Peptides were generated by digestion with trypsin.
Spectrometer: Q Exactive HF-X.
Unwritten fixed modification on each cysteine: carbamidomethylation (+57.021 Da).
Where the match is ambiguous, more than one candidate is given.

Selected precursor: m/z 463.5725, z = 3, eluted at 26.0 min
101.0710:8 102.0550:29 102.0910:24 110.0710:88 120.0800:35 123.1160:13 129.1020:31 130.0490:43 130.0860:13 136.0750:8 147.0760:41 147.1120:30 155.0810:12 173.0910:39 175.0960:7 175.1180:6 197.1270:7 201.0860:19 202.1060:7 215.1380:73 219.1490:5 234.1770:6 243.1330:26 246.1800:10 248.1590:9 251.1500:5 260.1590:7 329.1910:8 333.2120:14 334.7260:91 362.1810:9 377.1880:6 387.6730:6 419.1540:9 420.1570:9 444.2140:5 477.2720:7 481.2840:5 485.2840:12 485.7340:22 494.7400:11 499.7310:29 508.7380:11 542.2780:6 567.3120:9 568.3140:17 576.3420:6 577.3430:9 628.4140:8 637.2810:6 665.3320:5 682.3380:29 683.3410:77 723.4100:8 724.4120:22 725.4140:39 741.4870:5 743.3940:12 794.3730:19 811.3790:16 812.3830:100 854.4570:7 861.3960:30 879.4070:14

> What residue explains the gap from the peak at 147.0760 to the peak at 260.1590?
The two peaks differ by 113.0830; this matches leucine or isoleucine (L/I), residue mass 113.0841.

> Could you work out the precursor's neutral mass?
The expression (m/z − 1.00728) × 3 evaluates to 1387.696 Da.

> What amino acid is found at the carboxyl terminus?
Q, that is, glutamine.

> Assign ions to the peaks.
* 147.08 = y1
* 260.16 = y2
* 243.13 = b2
* 879.41 = b7
* 508.74 = b8++
* 130.05 = y1-NH3
* 362.18 = b3-H2O
* 861.40 = b7-H2O
* 499.73 = b8-H2O++
* 102.06 = a1
* 215.14 = a2
* 101.07 = immonium Q
* 110.07 = immonium H
* 120.08 = immonium F

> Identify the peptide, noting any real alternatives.
EIHHSFQHLLQ [0.95]

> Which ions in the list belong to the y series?
y1 and y2.

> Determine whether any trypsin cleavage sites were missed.
No site was missed.

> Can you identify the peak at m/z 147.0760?
m/z 147.0760 is assigned as y1, that is, the last residue (Q), charge 1+.